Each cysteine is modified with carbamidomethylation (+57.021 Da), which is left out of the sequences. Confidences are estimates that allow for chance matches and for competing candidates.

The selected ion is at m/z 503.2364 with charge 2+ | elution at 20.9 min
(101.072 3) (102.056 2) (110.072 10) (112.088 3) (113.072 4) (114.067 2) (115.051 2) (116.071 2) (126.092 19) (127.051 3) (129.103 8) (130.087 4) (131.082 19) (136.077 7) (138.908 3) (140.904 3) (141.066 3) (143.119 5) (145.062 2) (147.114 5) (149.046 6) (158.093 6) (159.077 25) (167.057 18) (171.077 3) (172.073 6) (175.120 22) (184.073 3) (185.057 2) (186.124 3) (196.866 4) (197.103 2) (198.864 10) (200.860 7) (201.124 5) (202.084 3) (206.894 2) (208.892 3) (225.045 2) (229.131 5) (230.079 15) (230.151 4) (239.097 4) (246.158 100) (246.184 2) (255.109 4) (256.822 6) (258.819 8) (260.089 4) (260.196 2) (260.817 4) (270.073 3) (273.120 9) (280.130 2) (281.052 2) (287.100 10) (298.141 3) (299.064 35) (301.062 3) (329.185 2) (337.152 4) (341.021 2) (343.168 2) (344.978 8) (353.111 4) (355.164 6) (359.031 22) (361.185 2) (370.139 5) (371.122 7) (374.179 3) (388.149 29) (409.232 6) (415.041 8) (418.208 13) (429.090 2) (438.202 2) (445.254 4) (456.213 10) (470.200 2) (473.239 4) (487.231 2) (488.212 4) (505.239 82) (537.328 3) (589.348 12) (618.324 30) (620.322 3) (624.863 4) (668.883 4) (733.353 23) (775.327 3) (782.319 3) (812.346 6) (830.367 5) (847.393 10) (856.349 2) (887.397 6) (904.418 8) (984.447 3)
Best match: TGNDISGDAR, probability 99%
Modifications: none
Elemental formula: C38H64N14O18
Precursor error: +5.9 ppm
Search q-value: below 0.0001
Protein: Hsp70 chaperone Ssb (SSB1, Q5A397)
Protein's organism: Candida albicans
Order taken from the database: none
Peak labels: {"112.088": "Imm-R-NH3", "127.051": "int. SG-H2O", "131.082": "a2", "141.066": "b2-H2O", "145.062": "int. SG", "158.093": "y1-NH3", "159.077": "b2", "172.073": "int. GN", "175.120": "y1", "201.124": "int. IS", "202.084": "int. ND-CO", "229.131": "y2-NH3", "230.079": "int. ND", "246.158": "y2", "255.109": "b3-H2O", "260.089": "int. SGD", "273.120": "b3", "287.100": "int. GND", "361.185": "y3", "370.139": "b4-H2O", "371.122": "b4-NH3", "388.149": "b4", "418.208": "y4", "487.231": "y5-H2O", "488.212": "y5-NH3", "505.239": "y5", "618.324": "y6", "733.353": "y7", "830.367": "y8-NH3", "847.393": "y8", "887.397": "y9-NH3", "904.418": "y9"}

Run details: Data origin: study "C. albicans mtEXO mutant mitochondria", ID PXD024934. Species sampled: Candida albicans. Conditions of this sample: material: isolated mitochondria; extract: FASP trypsin digest. Protease used: trypsin. The peptide ions were fragmented by HCD; the mass spectrometer was LTQ Orbitrap Elite.